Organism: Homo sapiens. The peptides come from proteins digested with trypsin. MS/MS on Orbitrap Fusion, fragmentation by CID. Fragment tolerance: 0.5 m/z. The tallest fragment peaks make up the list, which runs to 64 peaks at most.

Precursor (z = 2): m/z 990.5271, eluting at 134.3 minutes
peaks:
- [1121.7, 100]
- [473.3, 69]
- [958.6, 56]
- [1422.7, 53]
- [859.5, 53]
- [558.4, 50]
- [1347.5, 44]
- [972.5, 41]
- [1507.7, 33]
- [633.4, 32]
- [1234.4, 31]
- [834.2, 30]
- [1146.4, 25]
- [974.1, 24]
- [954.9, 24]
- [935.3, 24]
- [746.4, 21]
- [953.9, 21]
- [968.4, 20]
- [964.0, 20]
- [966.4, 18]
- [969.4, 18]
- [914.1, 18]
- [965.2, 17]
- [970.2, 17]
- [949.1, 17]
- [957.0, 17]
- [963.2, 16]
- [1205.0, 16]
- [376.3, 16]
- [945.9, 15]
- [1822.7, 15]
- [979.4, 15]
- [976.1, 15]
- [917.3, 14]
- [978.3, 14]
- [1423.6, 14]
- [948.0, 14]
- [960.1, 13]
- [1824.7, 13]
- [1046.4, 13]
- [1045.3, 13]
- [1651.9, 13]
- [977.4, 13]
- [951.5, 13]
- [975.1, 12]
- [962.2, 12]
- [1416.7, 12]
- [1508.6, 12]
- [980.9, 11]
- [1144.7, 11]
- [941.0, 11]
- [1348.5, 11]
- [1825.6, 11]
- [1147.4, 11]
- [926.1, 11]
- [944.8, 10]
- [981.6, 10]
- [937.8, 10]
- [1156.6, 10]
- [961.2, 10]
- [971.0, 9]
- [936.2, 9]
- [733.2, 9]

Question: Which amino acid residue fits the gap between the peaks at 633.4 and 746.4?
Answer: For a gap of 113.0, the match is leucine or isoleucine (L/I), with residue mass 113.1.

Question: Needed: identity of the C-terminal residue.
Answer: Lysine (K)

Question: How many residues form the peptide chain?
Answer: A total of 13 residues.

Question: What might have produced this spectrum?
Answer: [TMT6plex]-VNDFETADILC[Carbamidomethyl]PK[TMT6plex]
Assignment confidence: 0.99

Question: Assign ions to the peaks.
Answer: 1121.7 b8, 473.3 y2, 1422.7 y10, 859.5 y5, 558.4 b3, 1347.5 b10, 1507.7 b11, 633.4 y3, 1234.4 b9, 834.2 b5, 1146.4 y8, 935.3 b6, 746.4 y4, 376.3 y1, 917.3 b6-H2O, 1423.6 y10 isotope, 1045.3 y7, 1651.9 y12, 1508.6 b11 isotope, 1348.5 b10 isotope, 1147.4 y8 isotope, 981.6 p-H2O 2+, 936.2 b6 isotope

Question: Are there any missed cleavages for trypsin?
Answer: No site was missed.